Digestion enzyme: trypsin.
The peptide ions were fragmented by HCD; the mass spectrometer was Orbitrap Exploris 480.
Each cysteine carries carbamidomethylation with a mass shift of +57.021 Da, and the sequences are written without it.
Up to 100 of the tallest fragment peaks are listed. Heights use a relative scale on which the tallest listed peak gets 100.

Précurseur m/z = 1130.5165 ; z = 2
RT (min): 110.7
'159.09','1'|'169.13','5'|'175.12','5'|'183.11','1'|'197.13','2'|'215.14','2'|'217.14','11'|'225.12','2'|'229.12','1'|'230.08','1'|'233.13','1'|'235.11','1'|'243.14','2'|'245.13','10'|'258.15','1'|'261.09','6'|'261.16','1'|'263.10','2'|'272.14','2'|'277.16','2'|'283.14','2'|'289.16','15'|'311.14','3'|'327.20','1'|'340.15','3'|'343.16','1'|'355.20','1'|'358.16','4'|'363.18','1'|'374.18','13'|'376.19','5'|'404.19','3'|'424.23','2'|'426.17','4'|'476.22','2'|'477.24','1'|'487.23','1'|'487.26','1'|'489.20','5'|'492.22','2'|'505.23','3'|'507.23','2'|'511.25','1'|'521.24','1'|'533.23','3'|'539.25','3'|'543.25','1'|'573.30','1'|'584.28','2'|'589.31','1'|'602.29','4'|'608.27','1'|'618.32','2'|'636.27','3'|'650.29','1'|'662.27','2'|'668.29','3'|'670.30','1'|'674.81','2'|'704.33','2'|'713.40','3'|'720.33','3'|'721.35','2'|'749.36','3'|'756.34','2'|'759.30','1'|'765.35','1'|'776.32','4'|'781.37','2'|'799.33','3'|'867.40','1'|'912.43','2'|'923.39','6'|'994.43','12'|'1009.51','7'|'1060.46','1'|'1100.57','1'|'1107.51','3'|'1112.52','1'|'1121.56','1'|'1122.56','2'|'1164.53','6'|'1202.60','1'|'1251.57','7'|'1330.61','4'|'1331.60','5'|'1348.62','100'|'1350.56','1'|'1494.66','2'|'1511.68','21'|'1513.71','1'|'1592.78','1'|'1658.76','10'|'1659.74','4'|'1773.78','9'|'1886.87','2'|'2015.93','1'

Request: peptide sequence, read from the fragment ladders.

The neutral mass calculated from the precursor m/z 1130.5165 and charge 2+ is 2259.018 Da.

y-ion series, C-terminus onward, starting at 19.018 (water plus a proton):
y1 175.12: +156.10 = R
y2 289.16: +114.04 = N
y3 404.19: +115.03 = D
y4 533.23: +129.04 = E
y6 776.32: +243.09 = perhaps D + Q, or E + N, or G + W (order unknown)
y7 923.39: +147.07 = F
y8 994.43: +71.04 = A
y9 1107.51: +113.08 = L/I
y10 1164.53: +57.02 = G
y11 1251.57: +87.04 = S
y12 1348.62: +97.05 = P
y13 1511.68: +163.06 = Y
y14 1658.76: +147.08 = F
y15 1773.78: +115.02 = D
y16 1886.87: +113.09 = L/I
Subtracting the last y ion from MH+: 373.16 = an unread stretch

b ladder from the N-terminus, baseline proton = 1.007:
b2 245.13: +244.12 = perhaps F + P, or L/I + M (order unknown)
b3 374.18: +129.05 = E
b4 487.26: +113.08 = L/I
b5 602.29: +115.03 = D
b6 749.36: +147.07 = F
b7 912.43: +163.07 = Y

Reading, N- to C-terminus: {244.12}ELDFYPSGLAF{243.09}EDNR (unresolved stretches are given as masses). Leu and Ile weigh the same, so both are written L.

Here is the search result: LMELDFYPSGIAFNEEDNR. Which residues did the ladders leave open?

244.12 Da is LM, whose residues add up to 244.125.
243.09 Da is NE, whose residues add up to 243.086.
The whole peptide comes to 2259.015 Da, against 2259.018 measured.

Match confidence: 0.99
Peaks accounted for: 175.12 (y1); 289.16 (y2); 404.19 (y3); 533.23 (y4); 776.32 (y6); 923.39 (y7); 994.43 (y8); 1107.51 (y9); 1164.53 (y10); 1251.57 (y11); 1348.62 (y12); 674.81 (y12²⁺); 1511.68 (y13); 756.34 (y13²⁺); 1658.76 (y14); 1773.78 (y15); 1886.87 (y16); 245.13 (b2); 374.18 (b3); 487.26 (b4); 602.29 (b5); 749.36 (b6); 912.43 (b7); 272.14 (y2-NH3); 759.30 (y6-NH3); 1330.61 (y12-H2O); 1331.60 (y12-NH3); 1494.66 (y13-NH3); 584.28 (b5-H2O); 217.14 (a2); 215.14 (internal EL-CO); 225.12 (internal EL-H2O); 229.12 (internal LD); 230.08 (internal DN); 235.11 (internal DF-CO); 243.14 (internal EL); 258.15 (internal SGI); 261.09 (internal ME); 263.10 (internal DF); 283.14 (internal FY-CO); 311.14 (internal FY); 340.15 (internal ELD-H2O); 355.20 (internal PSGI); 358.16 (internal ELD); 376.19 (internal LDF); 426.17 (internal DFY); 489.20 (internal MELD); 505.23 (internal ELDF); 539.25 (internal LDFY); 573.30 (internal PSGIAF)